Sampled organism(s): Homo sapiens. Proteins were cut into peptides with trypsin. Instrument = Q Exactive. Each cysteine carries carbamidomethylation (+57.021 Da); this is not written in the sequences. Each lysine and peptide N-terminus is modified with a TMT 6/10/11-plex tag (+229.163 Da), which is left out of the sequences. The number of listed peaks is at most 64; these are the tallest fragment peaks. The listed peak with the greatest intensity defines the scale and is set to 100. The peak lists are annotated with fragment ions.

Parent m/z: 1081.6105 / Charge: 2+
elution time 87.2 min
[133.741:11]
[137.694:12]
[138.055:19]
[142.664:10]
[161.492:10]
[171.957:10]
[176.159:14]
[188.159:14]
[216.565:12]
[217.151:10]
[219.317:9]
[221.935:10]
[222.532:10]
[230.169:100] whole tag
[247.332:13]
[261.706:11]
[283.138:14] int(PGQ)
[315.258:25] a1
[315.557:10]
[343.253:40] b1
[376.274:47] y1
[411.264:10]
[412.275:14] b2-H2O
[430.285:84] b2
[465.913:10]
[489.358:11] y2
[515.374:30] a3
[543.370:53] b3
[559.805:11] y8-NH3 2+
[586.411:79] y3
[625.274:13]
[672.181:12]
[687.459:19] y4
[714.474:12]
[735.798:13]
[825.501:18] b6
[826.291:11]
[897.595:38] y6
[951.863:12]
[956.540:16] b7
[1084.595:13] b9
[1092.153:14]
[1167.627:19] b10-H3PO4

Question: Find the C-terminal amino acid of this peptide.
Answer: K, lysine.

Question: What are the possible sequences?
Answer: {"ISLPGQMAGT(+79.97)PITPLK": "99%"}

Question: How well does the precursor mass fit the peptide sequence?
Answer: The error is +3.6 ppm, given a calculated m/z of 1081.6067.

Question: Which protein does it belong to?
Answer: Golgi reassembly-stacking protein 2 (GORASP2, Q9H8Y8), residues 213 to 228.

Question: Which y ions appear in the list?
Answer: y1, y2, y3, y4 and y6.